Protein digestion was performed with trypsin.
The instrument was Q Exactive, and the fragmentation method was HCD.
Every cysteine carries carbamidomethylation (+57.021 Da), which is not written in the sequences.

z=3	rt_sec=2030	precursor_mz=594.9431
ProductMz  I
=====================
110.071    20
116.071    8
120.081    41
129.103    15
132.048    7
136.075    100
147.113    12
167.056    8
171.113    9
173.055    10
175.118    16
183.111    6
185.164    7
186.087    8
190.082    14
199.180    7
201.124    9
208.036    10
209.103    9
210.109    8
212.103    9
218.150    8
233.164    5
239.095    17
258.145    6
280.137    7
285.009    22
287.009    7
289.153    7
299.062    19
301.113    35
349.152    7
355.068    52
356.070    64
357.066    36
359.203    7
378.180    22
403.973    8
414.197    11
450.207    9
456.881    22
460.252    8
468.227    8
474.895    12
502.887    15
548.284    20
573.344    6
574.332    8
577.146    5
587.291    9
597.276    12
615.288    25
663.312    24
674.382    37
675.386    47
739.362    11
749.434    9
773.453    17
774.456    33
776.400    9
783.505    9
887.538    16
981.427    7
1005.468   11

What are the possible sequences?
1) HAASTFYGGDLDGICAK: 99%

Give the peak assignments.
136.075: Y immonium | 120.081: F immonium | 615.288: b6 | 663.312: y6 | 378.180: y3 | 110.071: H immonium | 548.284: y5 | 129.103: y1-H2O | 597.276: b6-H2O | 147.113: y1 | 1005.468: y10 | 209.103: b2 | 201.124: y2-NH3 | 450.207: b5-H2O | 776.400: y7 | 587.291: a6 | 218.150: y2 | 280.137: b3